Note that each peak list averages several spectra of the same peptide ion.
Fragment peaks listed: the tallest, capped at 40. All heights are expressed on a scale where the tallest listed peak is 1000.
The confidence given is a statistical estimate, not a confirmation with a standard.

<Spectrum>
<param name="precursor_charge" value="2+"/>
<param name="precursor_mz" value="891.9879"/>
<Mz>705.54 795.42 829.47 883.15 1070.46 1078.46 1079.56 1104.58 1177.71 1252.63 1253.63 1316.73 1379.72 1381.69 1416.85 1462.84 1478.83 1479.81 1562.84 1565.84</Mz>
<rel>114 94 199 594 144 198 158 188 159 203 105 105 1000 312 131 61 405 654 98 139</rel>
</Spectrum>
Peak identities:
y10: 1078.46
y11 +V: 1177.71
y13 +TT: 1379.72
b4: 705.54
b12-NH3: 1478.83
prec-H2O++: 883.15
y10 13C: 1079.56
Suggested sequence: [iTRAQ8plex]-VTTVQC[Carbamidomethyl]LSGTGSLR - tentative

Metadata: The sample analysed here came from Arabidopsis thaliana. The fragmentation method was CID. Fragment m/z values are accurate only to about 0.5.